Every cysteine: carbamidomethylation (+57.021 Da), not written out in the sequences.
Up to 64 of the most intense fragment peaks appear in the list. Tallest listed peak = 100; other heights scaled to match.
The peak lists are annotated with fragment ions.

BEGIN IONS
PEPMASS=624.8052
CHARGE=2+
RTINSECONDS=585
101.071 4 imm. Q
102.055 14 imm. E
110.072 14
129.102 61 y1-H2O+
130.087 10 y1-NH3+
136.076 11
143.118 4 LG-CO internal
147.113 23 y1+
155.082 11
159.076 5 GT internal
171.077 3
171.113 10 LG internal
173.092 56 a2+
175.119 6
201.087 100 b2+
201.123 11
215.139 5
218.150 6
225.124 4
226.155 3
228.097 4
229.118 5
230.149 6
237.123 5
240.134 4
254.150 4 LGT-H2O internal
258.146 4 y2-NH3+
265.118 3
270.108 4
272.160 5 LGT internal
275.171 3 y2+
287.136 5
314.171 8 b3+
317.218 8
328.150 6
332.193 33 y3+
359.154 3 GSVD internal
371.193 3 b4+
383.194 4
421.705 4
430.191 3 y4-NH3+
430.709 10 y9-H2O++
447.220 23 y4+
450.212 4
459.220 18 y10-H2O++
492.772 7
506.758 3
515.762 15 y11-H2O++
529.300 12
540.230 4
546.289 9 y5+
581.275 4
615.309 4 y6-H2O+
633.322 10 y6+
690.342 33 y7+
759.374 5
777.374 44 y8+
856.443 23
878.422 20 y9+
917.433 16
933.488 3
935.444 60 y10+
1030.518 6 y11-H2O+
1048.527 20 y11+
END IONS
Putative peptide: AELGTSGSVDGQK (confidence 0.99)
Mods: none
Precursor mass error: -2.8 ppm
Share of listed intensity explained: 75%
Backbone bonds with an ion: 11 of 12
Protein's organism: Saccharomyces cerevisiae
Precursor neutral mass: 1247.596 Da
Cleavage: one end was not made by the enzyme

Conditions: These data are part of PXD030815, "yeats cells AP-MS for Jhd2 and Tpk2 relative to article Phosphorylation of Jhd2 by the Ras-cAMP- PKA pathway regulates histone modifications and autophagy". organism=Saccharomyces cerevisiae. Sample conditions: material: affinity-purified protein complexes from cell lysate; medium: YPD rich medium; time: grown to OD600 1.0; extract: anti-FLAG or IgG bead affinity purification, on-bead trypsin digest. Proteolysis was carried out with trypsin. Instrument = Q Exactive HF; fragmentation = HCD.